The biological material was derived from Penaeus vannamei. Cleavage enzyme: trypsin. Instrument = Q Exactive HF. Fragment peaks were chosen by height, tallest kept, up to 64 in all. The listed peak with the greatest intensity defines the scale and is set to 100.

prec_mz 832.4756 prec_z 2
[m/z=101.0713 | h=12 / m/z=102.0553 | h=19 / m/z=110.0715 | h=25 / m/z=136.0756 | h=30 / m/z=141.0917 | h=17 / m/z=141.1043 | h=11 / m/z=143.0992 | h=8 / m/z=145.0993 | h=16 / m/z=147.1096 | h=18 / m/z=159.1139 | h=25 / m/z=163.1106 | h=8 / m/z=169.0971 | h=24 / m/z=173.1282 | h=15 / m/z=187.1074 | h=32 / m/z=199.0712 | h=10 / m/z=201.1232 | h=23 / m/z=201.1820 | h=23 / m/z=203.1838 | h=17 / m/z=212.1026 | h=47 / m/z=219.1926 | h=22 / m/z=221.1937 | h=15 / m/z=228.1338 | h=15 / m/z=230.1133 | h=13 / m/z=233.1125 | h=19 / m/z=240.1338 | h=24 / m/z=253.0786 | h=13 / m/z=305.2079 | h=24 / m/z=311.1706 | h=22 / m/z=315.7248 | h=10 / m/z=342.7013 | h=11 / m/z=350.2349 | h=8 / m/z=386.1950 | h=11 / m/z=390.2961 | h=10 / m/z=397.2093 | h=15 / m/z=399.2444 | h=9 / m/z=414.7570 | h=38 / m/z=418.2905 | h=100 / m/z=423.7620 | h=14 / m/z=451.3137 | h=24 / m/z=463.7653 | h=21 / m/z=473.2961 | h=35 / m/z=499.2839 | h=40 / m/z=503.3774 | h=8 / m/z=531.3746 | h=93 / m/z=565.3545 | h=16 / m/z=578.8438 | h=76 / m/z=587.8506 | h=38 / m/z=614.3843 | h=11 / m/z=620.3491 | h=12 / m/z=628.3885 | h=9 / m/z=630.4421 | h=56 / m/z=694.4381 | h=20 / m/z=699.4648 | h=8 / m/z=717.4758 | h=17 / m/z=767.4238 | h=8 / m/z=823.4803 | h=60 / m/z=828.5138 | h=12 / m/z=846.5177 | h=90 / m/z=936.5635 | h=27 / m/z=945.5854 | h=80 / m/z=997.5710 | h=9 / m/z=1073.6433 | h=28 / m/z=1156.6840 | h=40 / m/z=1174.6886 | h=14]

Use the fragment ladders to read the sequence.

Since the precursor at m/z 832.4756 has charge 2+, its neutral mass is 1662.937 Da.

Starting from a proton (1.007), the b series reads from the N-terminus:
b1 418.2905: +417.2832 = L/I with the terminal +304.21
b2 531.3746: +113.0841 = L/I
b3 630.4421: +99.0675 = V
b4 717.4758: +87.0337 = S
b5 846.5177: +129.0419 = E
b6 945.5854: +99.0677 = V
b7 1073.6433: +128.0579 = Q
b8 1174.6886: +101.0453 = T
Going from the last b ion to the whole peptide (MH+ minus water): 471.24 = residues left unassigned

Partial sequence: (itraq8)-LLVSEVQT[471.24 Da]. Each L may be isoleucine.

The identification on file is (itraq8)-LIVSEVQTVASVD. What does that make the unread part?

VASVD accounts for the 471.24 gap (calc. 471.233).
Whole peptide: calculated 1662.935 Da, measured 1662.937.

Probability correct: 99%
Annotation: 101.0713 (immonium Q) | 102.0553 (immonium E) | 233.1125 (y2) | 305.2079 (tag ion) | 390.2961 (a1) | 418.2905 (b1) | 503.3774 (a2) | 531.3746 (b2) | 630.4421 (b3) | 699.4648 (b4-H2O) | 717.4758 (b4) | 828.5138 (b5-H2O) | 846.5177 (b5) | 945.5854 (b6) | 1073.6433 (b7) | 1156.6840 (b8-H2O) | 1174.6886 (b8)